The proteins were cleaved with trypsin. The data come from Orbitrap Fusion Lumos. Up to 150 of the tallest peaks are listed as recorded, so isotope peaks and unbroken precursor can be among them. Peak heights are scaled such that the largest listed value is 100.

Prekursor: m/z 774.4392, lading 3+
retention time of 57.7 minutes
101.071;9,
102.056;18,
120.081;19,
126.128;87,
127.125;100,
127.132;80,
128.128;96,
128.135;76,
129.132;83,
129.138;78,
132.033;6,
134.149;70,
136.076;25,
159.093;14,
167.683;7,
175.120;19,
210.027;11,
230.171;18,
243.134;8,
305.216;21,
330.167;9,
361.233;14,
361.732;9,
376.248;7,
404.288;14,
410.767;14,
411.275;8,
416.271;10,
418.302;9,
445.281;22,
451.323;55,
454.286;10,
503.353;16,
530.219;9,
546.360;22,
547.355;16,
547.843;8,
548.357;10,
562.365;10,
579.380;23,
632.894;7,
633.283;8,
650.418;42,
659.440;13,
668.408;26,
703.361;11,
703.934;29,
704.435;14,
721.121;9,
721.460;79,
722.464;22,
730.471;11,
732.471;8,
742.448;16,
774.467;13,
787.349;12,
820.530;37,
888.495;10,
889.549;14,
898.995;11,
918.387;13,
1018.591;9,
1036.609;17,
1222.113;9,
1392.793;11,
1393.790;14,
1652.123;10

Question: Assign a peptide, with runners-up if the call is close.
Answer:
- (tmtpro)-VVFAVSELEEATYQK(tmtpro) - 0.99

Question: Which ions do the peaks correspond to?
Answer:
immonium Q 101.071
immonium E 102.056
immonium F 120.081
tag reporter 126.128
tag reporter 127.125
tag reporter 127.132
tag reporter 128.128
tag reporter 128.135
tag reporter 129.132
tag reporter 129.138
tag reporter 134.149
immonium Y 136.076
internal EL 243.134
tag ion 305.216
internal SEL 330.167
b1 404.288
y1 451.323
b2 503.353
y2-NH3 562.365
y2 579.380
b3 650.418
b4 721.460
b4 M+1 722.464
y3 742.448
b5 820.530
b6-H2O 889.549
b7-H2O 1018.591
b7 1036.609

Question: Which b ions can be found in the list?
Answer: b1, b2, b3, b4, b5 and b7.

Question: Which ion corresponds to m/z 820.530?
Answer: The ion b5 gives the peak at m/z 820.530; it corresponds to the first 5 residues (VVFAV), charge 1+.

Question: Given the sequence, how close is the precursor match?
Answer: Calculation gives m/z 774.4343, hence an error of +6.3 ppm.

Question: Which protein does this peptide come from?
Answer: Ganglioside-induced differentiation-associated protein 2 (Gdap2, Q9DBL2), residues 203 to 217.